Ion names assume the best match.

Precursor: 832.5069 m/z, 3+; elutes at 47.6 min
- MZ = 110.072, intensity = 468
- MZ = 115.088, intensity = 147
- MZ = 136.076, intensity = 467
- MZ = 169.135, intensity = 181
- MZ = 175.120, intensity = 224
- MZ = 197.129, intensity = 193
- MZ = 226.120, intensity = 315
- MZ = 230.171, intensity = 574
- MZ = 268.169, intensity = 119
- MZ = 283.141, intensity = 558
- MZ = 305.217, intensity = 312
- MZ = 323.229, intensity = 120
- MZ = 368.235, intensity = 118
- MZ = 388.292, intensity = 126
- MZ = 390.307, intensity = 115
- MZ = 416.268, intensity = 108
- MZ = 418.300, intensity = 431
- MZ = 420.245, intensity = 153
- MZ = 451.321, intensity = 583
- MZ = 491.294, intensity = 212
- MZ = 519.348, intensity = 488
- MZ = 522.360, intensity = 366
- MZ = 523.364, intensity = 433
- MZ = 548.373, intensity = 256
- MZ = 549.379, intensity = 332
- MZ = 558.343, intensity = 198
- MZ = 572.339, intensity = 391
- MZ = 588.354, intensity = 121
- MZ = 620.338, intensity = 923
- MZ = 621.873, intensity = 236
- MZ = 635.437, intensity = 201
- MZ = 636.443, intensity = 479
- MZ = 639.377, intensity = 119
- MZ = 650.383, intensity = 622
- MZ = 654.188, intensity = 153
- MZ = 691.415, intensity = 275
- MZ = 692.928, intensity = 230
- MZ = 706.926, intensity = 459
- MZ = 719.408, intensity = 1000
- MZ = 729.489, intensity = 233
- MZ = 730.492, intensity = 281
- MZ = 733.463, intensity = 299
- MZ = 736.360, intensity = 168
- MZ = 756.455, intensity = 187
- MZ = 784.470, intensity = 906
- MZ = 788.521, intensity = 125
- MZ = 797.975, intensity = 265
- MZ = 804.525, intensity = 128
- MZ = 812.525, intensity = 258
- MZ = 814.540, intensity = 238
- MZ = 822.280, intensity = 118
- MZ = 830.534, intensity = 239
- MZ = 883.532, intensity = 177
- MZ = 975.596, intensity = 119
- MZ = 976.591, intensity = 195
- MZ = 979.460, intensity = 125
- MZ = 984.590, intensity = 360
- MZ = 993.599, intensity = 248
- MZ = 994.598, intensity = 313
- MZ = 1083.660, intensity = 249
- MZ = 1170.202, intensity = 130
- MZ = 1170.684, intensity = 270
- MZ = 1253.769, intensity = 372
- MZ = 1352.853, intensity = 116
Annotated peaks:
ion	m/z
immonium Y	136.076
y1	175.120
int(PVA)	268.169
whole tag	305.217
y4	416.268
b1	420.245
b5²⁺	572.339
y6	588.354
b6²⁺	621.873
b7²⁺	650.383
b8²⁺	706.926
b9²⁺	756.455
y8	784.470
b10-H2O²⁺	797.975
y9	883.532
y10	984.590
y11	1083.660
y13	1253.769
y14	1352.853
Sequence: [TMTpro]-DK[TMTpro]AGYVGLVTVPVATLAGR
Certainty: 0.99
Formula: C101[13C]14H193N25[15N]4O31; Calculated monoisotopic mass: 2494.4768 Da; Precursor mass error: +8.8 ppm; Cleavages seen: 11 of 18; Organism: Mus musculus; Measured neutral mass: 2494.499 Da; Residues the ladder does not order: K2-Y5, P12-V13, A14-T15, L16-G18

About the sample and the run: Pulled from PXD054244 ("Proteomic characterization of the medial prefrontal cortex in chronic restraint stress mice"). Species sampled: Mus musculus. Sample conditions: material: medial prefrontal cortex. The digesting enzyme was trypsin. Measured on Orbitrap Fusion Lumos.